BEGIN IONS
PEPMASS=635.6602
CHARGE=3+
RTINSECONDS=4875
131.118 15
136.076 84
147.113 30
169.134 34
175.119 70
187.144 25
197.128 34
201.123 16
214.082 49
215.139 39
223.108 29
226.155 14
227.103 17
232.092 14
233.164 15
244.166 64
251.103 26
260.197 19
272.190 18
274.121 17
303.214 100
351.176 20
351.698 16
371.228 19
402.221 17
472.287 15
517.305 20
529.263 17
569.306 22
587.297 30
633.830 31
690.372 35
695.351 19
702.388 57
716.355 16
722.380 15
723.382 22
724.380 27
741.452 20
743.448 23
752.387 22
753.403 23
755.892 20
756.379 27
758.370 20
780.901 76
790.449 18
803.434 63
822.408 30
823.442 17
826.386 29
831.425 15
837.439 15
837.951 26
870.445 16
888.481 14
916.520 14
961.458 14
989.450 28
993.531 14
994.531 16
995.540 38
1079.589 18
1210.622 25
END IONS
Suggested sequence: [+43.0058]-STIGGHVMYLTGQVDKR - fairly confident
Mods: carbamylation on the N-terminus
Theoretical neutral mass: 1903.9574 Da
Intensity explained: 49%
Bond coverage: 11 of 16
Measured neutral mass: 1903.959 Da
Order taken from the database: S1-T2, G5-V7, G12-Q13, V14-D15
Identified fragments:
m/z 175.12: y1
m/z 303.21: y2
m/z 517.31: y4
m/z 702.39: y6
m/z 351.70: y6(2+)
m/z 803.43: y7
m/z 402.22: y7(2+)
m/z 916.52: y8
m/z 1079.59: y9
m/z 1210.62: y10
m/z 752.39: y13(2+)
m/z 780.90: y14(2+)
m/z 837.44: y15(2+)
m/z 232.09: b2
m/z 695.35: b7
m/z 826.39: b8
m/z 989.45: b9
m/z 214.08: b2-H2O
m/z 961.46: a9
m/z 187.14: internal TI-CO
m/z 197.13: internal TI-H2O
m/z 215.14: internal TI
m/z 351.18: internal GGHV
m/z 136.08: imm Y

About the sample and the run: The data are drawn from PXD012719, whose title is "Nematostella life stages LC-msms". This one is from Nematostella vectensis. The proteins were cleaved with trypsin. Recorded with HCD fragmentation (instrument: Q Exactive).